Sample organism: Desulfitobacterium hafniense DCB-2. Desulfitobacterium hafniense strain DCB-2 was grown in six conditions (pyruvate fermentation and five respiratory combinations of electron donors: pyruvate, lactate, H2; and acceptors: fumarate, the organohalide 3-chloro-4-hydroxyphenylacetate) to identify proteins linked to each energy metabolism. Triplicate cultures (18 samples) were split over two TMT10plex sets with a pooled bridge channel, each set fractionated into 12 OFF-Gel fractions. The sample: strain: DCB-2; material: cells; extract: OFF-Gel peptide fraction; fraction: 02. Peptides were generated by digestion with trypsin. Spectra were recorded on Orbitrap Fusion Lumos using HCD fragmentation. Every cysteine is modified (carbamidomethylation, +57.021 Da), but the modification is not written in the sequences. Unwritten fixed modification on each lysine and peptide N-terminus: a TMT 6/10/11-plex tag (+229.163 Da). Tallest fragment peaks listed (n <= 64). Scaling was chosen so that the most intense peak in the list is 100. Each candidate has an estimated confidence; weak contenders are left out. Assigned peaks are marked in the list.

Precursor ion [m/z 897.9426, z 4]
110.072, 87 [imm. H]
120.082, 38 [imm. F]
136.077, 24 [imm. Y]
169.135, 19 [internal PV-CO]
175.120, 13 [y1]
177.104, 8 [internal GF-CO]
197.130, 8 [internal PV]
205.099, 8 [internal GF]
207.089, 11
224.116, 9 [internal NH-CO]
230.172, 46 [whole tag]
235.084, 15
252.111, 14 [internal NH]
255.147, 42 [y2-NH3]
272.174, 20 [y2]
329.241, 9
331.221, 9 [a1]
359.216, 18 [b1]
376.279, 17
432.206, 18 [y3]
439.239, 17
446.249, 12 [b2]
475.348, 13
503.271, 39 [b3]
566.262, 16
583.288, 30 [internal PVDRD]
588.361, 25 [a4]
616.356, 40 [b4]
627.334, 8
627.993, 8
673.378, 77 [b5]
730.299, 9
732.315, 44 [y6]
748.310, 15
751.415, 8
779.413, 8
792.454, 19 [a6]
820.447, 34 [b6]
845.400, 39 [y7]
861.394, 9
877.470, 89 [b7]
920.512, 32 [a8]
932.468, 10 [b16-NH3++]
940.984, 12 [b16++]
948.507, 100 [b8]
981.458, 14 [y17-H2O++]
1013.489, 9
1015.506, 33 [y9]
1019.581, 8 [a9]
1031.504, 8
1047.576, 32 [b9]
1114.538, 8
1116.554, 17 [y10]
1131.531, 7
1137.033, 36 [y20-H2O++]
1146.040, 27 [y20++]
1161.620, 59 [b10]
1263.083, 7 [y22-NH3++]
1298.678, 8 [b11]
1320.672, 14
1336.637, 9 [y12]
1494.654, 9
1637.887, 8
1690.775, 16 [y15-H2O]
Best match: ESGIGFGAVNHPVDRDP[Oxidation]VCGYTGIIGNECPR
Match confidence: likely, 65%
Alternatives: ESGIGFGAVNHP[Oxidation]VDRDPVCGYTGIIGNECPR [long shot, 5%]; another sequence or form [long shot, 30%]
Precursor neutral mass: 3587.741 Da